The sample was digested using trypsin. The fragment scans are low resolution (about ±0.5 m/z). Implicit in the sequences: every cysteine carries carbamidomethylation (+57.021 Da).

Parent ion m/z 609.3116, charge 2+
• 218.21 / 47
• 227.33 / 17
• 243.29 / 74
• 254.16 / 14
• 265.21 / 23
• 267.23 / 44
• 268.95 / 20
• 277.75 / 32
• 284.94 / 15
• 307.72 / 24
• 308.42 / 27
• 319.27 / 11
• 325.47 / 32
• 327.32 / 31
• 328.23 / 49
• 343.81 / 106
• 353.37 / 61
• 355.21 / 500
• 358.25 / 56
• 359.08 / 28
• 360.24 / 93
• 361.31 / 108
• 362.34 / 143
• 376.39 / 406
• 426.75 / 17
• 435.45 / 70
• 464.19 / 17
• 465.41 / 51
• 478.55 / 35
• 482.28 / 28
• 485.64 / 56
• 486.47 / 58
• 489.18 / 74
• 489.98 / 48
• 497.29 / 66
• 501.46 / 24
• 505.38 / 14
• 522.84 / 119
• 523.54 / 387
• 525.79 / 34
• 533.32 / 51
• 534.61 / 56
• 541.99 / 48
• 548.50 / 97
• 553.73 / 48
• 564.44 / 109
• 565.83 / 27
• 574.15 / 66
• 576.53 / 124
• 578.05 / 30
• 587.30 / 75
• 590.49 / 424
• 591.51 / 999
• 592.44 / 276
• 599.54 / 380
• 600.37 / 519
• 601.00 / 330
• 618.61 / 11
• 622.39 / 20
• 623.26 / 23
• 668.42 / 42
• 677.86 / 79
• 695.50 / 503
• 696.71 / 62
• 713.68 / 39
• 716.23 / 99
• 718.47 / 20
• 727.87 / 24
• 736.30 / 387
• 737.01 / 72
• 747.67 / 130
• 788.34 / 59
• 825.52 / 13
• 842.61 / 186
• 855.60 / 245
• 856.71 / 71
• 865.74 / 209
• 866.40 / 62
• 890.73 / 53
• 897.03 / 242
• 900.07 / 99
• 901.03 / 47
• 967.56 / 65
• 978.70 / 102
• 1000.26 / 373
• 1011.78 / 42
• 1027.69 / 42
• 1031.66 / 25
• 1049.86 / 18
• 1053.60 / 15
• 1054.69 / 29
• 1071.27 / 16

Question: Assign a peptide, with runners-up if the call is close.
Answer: (pyro)-QQLENVFGTAK (almost certain)

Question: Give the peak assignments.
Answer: y2 = 218.21 | a3 = 325.47 | b3 = 353.37 | y4 = 376.39 | b4-NH3 = 465.41 | b4 = 482.28 | y5 = 523.54 | prec-H2O++ = 600.37 | y6 = 622.39 | b6 = 695.50 | y7-H2O = 718.47 | y7 = 736.30 | b7 = 842.61 | y8 = 865.74 | y9 = 978.70 | b10-NH3 = 1054.69

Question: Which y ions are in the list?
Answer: y2, y4, y5, y6, y7, y8 and y9.

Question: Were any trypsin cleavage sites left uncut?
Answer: There are none.